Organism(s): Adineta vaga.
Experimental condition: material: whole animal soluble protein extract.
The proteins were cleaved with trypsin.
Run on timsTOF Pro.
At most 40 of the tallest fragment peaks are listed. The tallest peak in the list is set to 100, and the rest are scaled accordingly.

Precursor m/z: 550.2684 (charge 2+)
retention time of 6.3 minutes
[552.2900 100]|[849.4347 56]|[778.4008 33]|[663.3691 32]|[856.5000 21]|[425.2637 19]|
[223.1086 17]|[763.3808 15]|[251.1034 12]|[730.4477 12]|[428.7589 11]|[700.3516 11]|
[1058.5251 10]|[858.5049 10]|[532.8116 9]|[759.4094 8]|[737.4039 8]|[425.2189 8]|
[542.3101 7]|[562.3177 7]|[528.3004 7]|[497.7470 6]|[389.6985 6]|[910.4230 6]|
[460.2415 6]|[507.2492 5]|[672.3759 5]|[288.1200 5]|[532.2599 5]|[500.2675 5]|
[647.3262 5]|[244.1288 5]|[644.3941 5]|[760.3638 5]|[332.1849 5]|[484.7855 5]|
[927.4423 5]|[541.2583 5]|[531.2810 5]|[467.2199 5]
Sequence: SYADTHLHR
Confidence: 99%
PTMs: none; Calculated monoisotopic mass: 1098.5207 Da; Matched intensity: 41%; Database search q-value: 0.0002; Precursor neutral mass: 1098.522 Da; Order taken from the database: S1-Y2, L7-R9
Fragment annotation:
223.1086	a2
251.1034	b2
288.1200	int(ADT)
332.1849	y5^2+
389.6985	y6^2+
425.2189	y7^2+
425.2637	y3
497.7470	y8-18^2+
541.2583	precursor-18^2+
562.3177	y4
663.3691	y5
778.4008	y6
849.4347	y7